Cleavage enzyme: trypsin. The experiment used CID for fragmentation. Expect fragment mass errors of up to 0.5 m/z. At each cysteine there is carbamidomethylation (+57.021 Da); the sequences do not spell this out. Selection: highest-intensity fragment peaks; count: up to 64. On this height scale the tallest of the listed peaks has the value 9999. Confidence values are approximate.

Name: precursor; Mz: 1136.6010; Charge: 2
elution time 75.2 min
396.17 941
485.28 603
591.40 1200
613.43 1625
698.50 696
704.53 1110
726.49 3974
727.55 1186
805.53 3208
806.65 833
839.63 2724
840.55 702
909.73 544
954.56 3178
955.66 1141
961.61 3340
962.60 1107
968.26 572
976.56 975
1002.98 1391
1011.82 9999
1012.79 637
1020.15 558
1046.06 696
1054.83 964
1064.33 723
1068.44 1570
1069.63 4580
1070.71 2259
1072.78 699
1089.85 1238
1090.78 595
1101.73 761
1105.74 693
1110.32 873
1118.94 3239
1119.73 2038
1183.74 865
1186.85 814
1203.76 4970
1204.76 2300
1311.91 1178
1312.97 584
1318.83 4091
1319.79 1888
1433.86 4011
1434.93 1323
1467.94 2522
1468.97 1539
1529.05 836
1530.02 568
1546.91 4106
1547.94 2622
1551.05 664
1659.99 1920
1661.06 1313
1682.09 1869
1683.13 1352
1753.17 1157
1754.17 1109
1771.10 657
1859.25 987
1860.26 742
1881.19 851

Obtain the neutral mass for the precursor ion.
2271.187 Da, where the mass equals 2 times (m/z − 1.00728).

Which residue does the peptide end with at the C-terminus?
Lysine (K)

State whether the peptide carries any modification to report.
No.

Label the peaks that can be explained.
y(6) (591.40); y(7) (704.53); y(8) (805.53); y(10) (961.61); y(11) (1089.85); y(12) (1203.76); y(13) (1318.83); y(14) (1433.86); y(15) (1546.91); y(16) (1659.99); y(18) (1859.25); y(19)++ (1011.82); y(20)++ (1068.44); b(4) (485.28); b(5) (613.43); b(6) (726.49); b(7) (839.63); b(8) (954.56); b(9) (1069.63); b(10) (1183.74); b(11) (1311.91); b(13) (1467.94); b(15) (1682.09); b(16) (1753.17); b(17) (1881.19); b(18)++ (976.56); b(19)++ (1020.15); y(11)-NH3 (1072.78); y(17)-NH3 (1771.10); b(3)-H2O (396.17); b(14)-H2O (1551.05); a(6) (698.50); b(6) 13C (727.55); y(8) 13C (806.65); b(7) 13C (840.55); b(8) 13C (955.66); y(10) 13C (962.60); b(9) 13C (1070.71); y(11) 13C (1090.78); y(12) 13C (1204.76); b(11) 13C (1312.97); y(13) 13C (1319.79); y(14) 13C (1434.93); b(13) 13C (1468.97); y(15) 13C (1547.94); y(16) 13C (1661.06); b(15) 13C (1683.13); b(16) 13C (1754.17); y(18) 13C (1860.26)

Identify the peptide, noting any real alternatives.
{"HIYAQIIDDNKGVTLAQASSK": 0.99}

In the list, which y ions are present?
y6, y7, y8, y10, y11, y12, y13, y14, y15, y16, y18, y19 and y20.

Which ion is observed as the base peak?
It is y(19)++ at m/z 1011.82: the last 19 residues (YAQIIDDNKGVTLAQASSK), charge 2+.

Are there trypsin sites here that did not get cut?
1 left uncut: after K11.

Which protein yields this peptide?
Large ribosomal subunit protein uL18 (rplR, A6QJ76), residues 39 to 59.